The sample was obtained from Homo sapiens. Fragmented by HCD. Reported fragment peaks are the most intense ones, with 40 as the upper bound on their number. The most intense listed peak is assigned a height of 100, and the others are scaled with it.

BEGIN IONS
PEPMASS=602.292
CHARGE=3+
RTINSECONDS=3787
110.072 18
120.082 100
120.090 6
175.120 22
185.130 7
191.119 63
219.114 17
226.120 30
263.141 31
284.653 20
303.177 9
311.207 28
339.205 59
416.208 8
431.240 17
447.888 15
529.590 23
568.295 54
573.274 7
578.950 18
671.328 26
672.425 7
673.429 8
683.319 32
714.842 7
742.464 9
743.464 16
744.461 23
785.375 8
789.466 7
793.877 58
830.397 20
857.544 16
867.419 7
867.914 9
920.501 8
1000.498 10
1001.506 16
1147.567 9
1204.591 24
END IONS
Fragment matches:
m/z 110.072: imm(H)
m/z 120.082: imm(F)
m/z 175.120: y1
m/z 191.119: a2
m/z 219.114: b2
m/z 284.653: y4++
m/z 303.177: y2
m/z 431.240: y3
m/z 529.590: y14+++
m/z 568.295: y4
m/z 671.328: y11++
m/z 683.319: y5
m/z 714.842: y12++
m/z 785.375: y14-NH3++
m/z 793.877: y14++
m/z 830.397: y6
m/z 867.419: y15++
m/z 867.914: y15++ isotope
m/z 1000.498: y8
m/z 1147.567: y9
m/z 1204.591: y10
Match: AFGTSHGFGLFDHQQR
Reliability: 0.99
Modified residues: none
Elemental formula: C81H113N25O23
Species: Homo sapiens
Measured neutral mass: 1803.854 Da
Order not fixed by the main ion series: G3-T4, G9-L10